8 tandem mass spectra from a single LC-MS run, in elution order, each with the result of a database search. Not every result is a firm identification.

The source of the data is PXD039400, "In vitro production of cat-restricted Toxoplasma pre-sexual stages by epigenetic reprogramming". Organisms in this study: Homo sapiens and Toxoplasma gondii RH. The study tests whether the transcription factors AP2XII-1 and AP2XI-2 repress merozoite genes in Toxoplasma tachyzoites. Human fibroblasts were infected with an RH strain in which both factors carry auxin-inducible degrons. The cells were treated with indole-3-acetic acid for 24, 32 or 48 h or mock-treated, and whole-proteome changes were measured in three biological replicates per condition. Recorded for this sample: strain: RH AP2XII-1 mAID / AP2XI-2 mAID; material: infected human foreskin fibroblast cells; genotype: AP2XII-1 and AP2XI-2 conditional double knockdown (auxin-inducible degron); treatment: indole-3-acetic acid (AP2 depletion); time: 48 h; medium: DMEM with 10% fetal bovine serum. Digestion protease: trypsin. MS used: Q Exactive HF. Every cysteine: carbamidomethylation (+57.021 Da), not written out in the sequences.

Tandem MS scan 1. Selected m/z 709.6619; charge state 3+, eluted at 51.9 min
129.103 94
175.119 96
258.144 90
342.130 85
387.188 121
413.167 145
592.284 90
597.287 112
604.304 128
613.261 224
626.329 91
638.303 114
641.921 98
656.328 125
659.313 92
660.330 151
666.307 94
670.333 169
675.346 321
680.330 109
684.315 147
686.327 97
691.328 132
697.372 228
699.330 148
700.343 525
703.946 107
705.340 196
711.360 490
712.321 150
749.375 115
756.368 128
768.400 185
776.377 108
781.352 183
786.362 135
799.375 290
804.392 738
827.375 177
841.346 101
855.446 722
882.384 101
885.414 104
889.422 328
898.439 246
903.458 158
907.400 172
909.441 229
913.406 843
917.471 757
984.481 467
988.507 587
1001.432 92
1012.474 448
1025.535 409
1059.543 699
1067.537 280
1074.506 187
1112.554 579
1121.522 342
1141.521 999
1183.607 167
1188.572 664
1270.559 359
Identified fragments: 175.12: y1; 626.33: y5; 656.33: y13(2+); 680.33: y6-17; 697.37: y6; 756.37: y15(2+); 768.40: y7; 855.45: y8; 1025.54: y10; 1112.55: y11; 1183.61: y12
Assignment: QENEDEAQASGLSAASQHVR
Conf.: 90%
Mass error: +0.7 ppm
Bond coverage: 10 of 19
Measured neutral mass: 2125.964 Da

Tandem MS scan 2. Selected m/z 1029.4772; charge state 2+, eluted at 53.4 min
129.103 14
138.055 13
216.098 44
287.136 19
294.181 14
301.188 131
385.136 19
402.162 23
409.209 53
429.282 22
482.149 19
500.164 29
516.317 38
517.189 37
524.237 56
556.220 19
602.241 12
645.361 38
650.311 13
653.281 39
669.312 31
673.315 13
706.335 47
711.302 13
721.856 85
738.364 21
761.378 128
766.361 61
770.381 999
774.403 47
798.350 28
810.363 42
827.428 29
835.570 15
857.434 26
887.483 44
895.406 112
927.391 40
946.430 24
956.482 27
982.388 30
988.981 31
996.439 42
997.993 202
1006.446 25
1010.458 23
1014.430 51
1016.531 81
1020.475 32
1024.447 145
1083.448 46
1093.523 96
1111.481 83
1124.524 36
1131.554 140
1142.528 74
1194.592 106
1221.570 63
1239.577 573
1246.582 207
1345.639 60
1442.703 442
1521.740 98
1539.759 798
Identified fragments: nothing assigned
Assignment: unidentified
Measured neutral mass: 2056.940 Da
A peptide near this m/z would explain some peaks: TNADDPPVDDELEESKPGK, 2+, precursor 1028.48. Ions: 216.10: b2; 287.14: b3; 301.19: y3; 402.16: b4; 429.28: y4; 516.32: y5; 517.19: b5; 645.36: y6; 774.40: y7; 810.36: b8; 887.48: y8; 1016.53: y9; 1131.55: y10; 1246.58: y11; 1442.70: y13; 1539.76: y14

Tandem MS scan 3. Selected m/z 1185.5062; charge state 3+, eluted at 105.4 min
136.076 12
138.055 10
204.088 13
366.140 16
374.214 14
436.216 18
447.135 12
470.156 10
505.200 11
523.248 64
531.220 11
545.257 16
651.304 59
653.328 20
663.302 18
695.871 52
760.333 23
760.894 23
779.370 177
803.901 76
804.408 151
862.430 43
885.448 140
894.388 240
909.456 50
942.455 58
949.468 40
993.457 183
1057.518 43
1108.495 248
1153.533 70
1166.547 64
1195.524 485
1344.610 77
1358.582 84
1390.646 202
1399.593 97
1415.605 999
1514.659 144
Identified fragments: nothing assigned
Assignment: no confident match
Measured neutral mass: 3553.497 Da

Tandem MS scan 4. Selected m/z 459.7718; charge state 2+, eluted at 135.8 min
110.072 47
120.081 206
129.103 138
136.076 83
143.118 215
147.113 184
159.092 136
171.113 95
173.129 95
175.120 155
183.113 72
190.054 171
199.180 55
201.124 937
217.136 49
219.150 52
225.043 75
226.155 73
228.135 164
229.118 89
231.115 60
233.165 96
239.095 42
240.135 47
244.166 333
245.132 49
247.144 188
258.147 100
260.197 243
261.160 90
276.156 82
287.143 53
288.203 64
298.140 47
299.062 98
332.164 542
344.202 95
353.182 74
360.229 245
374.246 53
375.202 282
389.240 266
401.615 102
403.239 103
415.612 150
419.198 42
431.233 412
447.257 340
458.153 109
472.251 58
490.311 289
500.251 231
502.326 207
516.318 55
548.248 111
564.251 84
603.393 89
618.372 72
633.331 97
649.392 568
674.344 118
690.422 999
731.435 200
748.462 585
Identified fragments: 129.10: y1-18; 147.11: y1; 201.12: a2; 229.12: b2; 260.20: y2; 298.14: b3-18; 332.16: SIM internal; 344.20: IMV internal; 431.23: SIMV internal; 490.31: y4; 603.39: y5; 690.42: y6
Assignment: DLSIMVIK
Conf.: 85%
Other contenders: something else [15%]
Mass error: +3.8 ppm
Bond coverage: 5 of 7
Protein: tRNA (guanine(26)-N(2))-dimethyltransferase (BN1205_108990, V5BDB0)
Organism: Toxoplasma gondii
Measured neutral mass: 917.529 Da
Likely interfering peptide: AVVFLLEK, 2+, precursor 459.79. Ions: 171.11: b2; 276.16: y2; 389.24: y3; 502.33: y4; 649.39: y5; 748.46: y6

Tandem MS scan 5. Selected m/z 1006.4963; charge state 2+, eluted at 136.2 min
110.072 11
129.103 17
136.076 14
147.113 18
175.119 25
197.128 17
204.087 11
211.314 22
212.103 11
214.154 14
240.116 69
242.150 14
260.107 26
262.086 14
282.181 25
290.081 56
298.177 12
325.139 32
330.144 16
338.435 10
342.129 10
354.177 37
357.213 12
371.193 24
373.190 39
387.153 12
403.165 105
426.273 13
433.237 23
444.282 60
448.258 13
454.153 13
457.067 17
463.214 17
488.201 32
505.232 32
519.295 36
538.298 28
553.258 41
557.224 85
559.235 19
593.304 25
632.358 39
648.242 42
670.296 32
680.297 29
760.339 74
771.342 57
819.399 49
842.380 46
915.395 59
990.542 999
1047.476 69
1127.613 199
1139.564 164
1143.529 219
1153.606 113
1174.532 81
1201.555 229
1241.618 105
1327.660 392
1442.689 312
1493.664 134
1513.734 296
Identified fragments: 136.08: imm Y; 175.12: y1; 212.10: PGG internal; 214.15: a2; 242.15: b2; 371.19: b3; 538.30: y4; 553.26: b5-17; 990.54: y10; 1153.61: y11; 1327.66: y13; 1442.69: y14; 1513.73: y15
Assignment: QLEQADSSYPGGLGAYLSR
Conf.: 95%
Mass error: +6.6 ppm
Bond coverage: 9 of 18
Measured neutral mass: 2010.978 Da

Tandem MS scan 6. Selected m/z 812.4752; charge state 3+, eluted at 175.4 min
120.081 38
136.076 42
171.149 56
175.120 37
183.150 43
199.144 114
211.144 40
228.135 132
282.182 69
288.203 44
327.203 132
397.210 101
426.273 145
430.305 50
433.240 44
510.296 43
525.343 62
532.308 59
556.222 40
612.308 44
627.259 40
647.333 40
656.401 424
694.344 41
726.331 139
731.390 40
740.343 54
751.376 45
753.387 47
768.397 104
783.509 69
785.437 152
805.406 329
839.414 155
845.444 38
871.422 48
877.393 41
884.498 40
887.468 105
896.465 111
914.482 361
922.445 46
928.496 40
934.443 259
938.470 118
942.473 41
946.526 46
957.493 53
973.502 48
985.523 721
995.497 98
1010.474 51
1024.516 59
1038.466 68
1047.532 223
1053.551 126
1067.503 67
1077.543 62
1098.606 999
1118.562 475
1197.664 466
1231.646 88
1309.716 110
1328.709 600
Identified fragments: nothing assigned
Assignment: no confident match
Measured neutral mass: 2434.404 Da
A peptide near this m/z would explain some peaks: ALIPLALEGTDVGQTK, 2+, precursor 813.46. Ions: 433.24: y4; 532.31: y5; 647.33: y6; 805.41: y8; 934.44: y9; 1047.53: y10; 1118.56: y11; 1231.65: y12; 1328.71: y13

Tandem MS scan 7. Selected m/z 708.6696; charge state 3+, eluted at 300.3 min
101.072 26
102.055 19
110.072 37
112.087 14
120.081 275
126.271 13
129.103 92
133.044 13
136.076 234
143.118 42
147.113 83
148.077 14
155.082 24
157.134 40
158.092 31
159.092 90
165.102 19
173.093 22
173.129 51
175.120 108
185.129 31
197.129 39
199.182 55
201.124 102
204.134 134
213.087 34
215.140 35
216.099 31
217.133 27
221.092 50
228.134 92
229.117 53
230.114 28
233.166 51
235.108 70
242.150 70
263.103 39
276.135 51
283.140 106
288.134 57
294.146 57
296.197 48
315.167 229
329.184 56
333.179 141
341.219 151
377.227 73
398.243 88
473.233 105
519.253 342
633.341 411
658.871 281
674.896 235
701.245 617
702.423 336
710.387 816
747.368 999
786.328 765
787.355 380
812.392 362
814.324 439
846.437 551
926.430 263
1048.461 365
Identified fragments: nothing assigned
Assignment: unknown
Measured neutral mass: 2122.987 Da

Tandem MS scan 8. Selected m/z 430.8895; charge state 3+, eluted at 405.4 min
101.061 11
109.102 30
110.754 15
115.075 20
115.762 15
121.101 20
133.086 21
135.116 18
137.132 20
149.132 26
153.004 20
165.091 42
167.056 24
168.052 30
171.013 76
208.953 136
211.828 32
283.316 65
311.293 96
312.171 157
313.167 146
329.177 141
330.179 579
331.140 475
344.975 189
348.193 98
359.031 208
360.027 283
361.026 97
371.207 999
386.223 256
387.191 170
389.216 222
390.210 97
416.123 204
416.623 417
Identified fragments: nothing assigned
Assignment: no peptide assigned
Measured neutral mass: 1289.647 Da